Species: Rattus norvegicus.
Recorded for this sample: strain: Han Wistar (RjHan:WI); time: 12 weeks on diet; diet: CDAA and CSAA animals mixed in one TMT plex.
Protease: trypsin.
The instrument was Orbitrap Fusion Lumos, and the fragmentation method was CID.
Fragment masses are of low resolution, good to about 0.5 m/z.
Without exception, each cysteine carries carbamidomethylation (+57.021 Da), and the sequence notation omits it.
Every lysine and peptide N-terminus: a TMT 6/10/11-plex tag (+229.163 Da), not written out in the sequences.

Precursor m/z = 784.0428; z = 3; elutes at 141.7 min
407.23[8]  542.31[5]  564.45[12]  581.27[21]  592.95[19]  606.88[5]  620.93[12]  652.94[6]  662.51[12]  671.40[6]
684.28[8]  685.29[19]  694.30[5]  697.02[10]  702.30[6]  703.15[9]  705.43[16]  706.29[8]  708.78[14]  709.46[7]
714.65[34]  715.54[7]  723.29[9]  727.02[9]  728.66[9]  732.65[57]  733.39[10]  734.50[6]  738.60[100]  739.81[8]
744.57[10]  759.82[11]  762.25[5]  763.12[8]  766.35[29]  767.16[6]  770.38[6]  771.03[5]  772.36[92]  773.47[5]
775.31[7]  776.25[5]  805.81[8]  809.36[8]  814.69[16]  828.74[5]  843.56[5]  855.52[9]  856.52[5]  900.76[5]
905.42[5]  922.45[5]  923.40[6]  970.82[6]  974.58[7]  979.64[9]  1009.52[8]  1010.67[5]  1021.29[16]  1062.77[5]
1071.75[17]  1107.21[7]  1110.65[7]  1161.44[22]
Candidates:
- LVQDVANNTNEEAGDGTTTAT (prob. 60%)
Precursor neutral mass: 2349.107 Da
What each peak is:
mz,ion
714.65,b11++
685.29,b4+
1071.75,b19-H2O++
814.69,b13++
705.43,b11-H2O++ or y8-H2O+
979.64,b17++
855.52,b6+
723.29,y8+
923.40,y10+
856.52,b6+ isotope